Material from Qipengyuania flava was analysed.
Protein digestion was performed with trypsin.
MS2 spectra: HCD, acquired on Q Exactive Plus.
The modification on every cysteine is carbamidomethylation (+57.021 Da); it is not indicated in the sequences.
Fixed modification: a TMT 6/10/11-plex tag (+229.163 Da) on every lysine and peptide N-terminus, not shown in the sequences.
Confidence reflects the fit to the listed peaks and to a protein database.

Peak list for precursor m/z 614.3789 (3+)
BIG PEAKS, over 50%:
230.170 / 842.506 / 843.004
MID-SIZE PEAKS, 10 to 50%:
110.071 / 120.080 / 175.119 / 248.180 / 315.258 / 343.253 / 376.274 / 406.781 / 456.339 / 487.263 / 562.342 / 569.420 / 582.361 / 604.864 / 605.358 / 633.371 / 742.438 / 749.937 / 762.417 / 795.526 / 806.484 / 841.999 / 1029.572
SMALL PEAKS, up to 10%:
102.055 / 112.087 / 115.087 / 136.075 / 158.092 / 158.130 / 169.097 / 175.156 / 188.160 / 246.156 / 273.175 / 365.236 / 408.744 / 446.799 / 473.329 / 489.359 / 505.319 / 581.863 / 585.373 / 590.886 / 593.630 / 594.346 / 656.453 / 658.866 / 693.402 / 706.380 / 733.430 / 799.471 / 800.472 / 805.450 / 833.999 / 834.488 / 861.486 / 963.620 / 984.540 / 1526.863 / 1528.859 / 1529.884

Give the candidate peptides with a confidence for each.
LILSRPAVEAGEK 99%

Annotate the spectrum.
  376.274 y1
  505.319 y2
  562.342 y3
  633.371 y4
  762.417 y5
  861.486 y6
  1029.572 y8
  693.402 y11^2+
  749.937 y12^2+
  343.253 b1
  456.339 b2
  569.420 b3
  656.453 b4
  406.781 b5^2+
  733.430 b12^2+
  795.526 b5-17
  446.799 b6-17^2+
  963.620 b7-17
  315.258 a1
  102.055 immonium E
  112.087 immonium R-17
  230.170 cleaved tag

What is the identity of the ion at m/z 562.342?
At m/z 562.342: y3, corresponding to the last 3 residues (GEK), charge 1+.

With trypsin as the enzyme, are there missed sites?
None present.

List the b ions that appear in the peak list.
b1, b2, b3, b4, b5 and b12.